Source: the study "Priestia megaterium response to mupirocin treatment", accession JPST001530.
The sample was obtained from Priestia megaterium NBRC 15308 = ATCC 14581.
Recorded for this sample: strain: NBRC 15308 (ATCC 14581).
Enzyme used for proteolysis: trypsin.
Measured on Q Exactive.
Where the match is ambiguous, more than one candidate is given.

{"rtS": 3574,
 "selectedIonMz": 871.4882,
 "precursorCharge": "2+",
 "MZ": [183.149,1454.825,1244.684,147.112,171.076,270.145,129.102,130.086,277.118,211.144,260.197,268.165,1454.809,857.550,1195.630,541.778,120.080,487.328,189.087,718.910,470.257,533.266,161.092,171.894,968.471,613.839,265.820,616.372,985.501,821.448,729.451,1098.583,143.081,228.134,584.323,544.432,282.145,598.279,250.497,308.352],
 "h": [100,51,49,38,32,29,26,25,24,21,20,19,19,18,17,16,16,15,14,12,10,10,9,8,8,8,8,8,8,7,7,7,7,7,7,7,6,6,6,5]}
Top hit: STVPIGTNDKIENLIK
Est. probability: 99%
Molecular formula: C76H132N20O26; Theoretical neutral mass: 1740.9622 Da; Cleavages seen: 9 of 15; Protein match: UDP-glucose 6-dehydrogenase (BG04_3430, A0A0B6AK39); Species: Priestia megaterium; Observed mass: 1740.962 Da; Order not shown by the fragments: S1-T2, P4-I5, G6-D9, N13-L14
Ion assignments:
- y1-H2O, 129.102
- y1-NH3, 130.086
- y1, 147.112
- a2, 161.092
- b2-H2O, 171.076
- internal-PI-CO, 183.149
- b2, 189.087
- internal-PI, 211.144
- internal-NL, 228.134
- y2, 260.197
- internal-PIG, 268.165
- b3-H2O, 270.145
- y4, 487.328
- internal-PIGTND, 598.279
- y11-H2O++, 613.839
- y5, 616.372
- y13-H2O++, 718.910
- y6, 729.451
- y7, 857.550
- y11, 1244.684
- y13, 1454.825